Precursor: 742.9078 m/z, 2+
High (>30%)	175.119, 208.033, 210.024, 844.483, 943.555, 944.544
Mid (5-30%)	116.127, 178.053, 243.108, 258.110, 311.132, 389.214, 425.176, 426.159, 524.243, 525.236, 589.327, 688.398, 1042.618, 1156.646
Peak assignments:
175.119 y1
243.108 GAN internal
258.110 b3
311.132 b4-H2O
389.214 y3
425.176 b5-H2O
426.159 b5-NH3
524.243 b6-H2O
525.236 b6-NH3
589.327 y5
688.398 y6
844.483 y8
943.555 y9
1042.618 y10
1156.646 y11
Candidate sequences: {"EAGANVVGVVTVVDR": "secure, 99%"}
Mods: none | Calculated mass: 1483.7995 Da | Explained intensity: 75% | Protein match: Orotate phosphoribosyltransferase (pyrE, A0A9R0UG48)

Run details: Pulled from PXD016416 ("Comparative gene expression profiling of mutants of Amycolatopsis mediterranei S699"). organism=Amycolatopsis mediterranei S699. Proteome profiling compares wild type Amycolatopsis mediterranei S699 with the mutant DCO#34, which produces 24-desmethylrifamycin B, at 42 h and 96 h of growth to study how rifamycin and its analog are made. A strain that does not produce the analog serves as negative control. The sample: material: cells. Digestion of the proteins employed trypsin. Spectra from Q Exactive.